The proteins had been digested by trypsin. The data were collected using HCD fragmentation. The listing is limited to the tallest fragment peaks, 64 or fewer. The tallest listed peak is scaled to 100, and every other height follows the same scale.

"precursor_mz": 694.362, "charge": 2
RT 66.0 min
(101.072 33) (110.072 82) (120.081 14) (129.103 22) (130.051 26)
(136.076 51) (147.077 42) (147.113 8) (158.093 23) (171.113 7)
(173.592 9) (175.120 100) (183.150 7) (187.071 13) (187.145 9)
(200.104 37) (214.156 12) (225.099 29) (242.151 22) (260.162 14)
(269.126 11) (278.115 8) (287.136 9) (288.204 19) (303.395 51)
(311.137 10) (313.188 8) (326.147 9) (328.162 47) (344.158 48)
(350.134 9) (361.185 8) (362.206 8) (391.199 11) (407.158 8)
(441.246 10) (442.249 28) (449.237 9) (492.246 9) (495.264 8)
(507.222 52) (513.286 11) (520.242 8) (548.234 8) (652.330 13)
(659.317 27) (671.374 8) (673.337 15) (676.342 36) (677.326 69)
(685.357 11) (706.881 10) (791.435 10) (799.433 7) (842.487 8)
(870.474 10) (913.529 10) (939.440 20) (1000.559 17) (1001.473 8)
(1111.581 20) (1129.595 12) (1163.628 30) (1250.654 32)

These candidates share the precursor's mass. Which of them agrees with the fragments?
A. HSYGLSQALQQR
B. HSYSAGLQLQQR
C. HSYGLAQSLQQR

Answer: B
b and y ions matched in the spectrum: 5 for A, 7 for B and 5 for C.

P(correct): 0.99
Peak identities: immonium Q = 101.072; immonium H = 110.072; immonium Y = 136.076; y1-NH3 = 158.093; y1 = 175.120; b2 = 225.099; AGL internal = 242.151; precursor-H2O^2 = 685.357; y7 = 842.487; y8 = 913.529; y9 = 1000.559; y10 = 1163.628; y11 = 1250.654